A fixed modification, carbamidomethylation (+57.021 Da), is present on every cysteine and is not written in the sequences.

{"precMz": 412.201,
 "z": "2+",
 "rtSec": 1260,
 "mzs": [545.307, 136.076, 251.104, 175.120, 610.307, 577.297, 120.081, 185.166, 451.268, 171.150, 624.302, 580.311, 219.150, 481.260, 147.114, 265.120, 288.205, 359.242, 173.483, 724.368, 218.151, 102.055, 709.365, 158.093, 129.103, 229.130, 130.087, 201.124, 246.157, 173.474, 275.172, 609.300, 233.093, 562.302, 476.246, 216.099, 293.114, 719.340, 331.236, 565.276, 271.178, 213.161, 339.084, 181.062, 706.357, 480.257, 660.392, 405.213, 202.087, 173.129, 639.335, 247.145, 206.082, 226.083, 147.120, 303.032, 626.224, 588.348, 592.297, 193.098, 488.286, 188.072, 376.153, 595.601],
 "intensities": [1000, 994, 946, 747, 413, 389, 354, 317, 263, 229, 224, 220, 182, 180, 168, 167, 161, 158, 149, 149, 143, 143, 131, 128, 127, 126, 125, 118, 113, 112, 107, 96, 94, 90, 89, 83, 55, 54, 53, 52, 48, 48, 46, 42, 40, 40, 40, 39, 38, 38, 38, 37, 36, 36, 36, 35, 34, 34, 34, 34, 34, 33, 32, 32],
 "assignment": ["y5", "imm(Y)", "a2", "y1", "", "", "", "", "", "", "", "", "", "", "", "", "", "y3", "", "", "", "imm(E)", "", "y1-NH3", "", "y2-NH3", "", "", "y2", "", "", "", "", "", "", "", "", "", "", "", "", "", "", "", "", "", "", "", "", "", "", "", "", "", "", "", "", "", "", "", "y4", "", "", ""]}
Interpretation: DYGEIAR
Confidence: 98%
Close rivals: n/a
Modified residues: none | Calculated mass: 822.3872 Da | Intensity explained: 42% | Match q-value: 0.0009 | Protein: Chorismate synthase (aroC, Q72DN5) | Protein positions: 94-100 | Observed mass: 822.387 Da | Stretches of unproven order: D1-Y2

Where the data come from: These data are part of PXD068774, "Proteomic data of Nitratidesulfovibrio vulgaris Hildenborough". Organism: Nitratidesulfovibrio vulgaris str. Hildenborough. Experimental condition: strain: Hildenborough DSM 644; material: whole cell pellet; treatment: no sulfamethoxazole; dose: 0 µM; medium: hydrogen, acetate, sulfate; time: day 31, late stationary phase; extract: tryptic digest of crude extract. Proteolysis was carried out with trypsin. How were the spectra acquired? On Orbitrap Fusion, using HCD.